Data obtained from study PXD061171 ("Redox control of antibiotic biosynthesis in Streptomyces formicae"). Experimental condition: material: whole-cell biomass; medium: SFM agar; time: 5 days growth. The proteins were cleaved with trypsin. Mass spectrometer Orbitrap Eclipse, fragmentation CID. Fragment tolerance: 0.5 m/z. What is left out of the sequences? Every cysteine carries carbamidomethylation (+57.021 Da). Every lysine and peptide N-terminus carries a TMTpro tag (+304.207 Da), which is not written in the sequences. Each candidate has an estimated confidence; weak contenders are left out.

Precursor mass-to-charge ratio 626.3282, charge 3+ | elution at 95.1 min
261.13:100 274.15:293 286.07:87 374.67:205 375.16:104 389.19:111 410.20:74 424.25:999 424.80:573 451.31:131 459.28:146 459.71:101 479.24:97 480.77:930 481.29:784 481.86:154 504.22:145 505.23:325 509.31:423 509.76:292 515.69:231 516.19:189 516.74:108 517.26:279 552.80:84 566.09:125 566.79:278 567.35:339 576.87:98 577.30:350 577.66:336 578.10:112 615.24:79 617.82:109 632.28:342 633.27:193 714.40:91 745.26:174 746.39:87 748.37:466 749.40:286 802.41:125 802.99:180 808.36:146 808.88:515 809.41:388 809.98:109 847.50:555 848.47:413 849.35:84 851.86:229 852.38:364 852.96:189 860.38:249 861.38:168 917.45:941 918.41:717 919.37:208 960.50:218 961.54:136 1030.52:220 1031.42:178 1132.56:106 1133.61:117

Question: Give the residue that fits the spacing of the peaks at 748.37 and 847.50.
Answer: The two peaks differ by 99.13; this matches valine (V), residue mass 99.07.

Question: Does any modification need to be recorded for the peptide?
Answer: No, there is none to report.

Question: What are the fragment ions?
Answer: 274.15 [y2], 389.19 [y3], 459.28 [y8^2], 509.31 [b6^2], 515.69 [y9^2], 517.26 [y4], 566.79 [b7^2], 615.24 [y5-17], 632.28 [y5], 745.26 [y6 or b10^2], 748.37 [b3], 749.40 [b3 iso1], 802.41 [b11^2], 847.50 [b4], 852.38 [b12^2], 860.38 [y7], 861.38 [y7 iso1], 917.45 [y8], 960.50 [b5], 961.54 [b5 iso1], 1030.52 [y9], 1031.42 [y9 iso1], 1132.56 [b7]

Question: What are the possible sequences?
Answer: WQEVLGDLDQDVR, very high, 99%

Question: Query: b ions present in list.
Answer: b3, b4, b5, b6, b7, b11 and b12.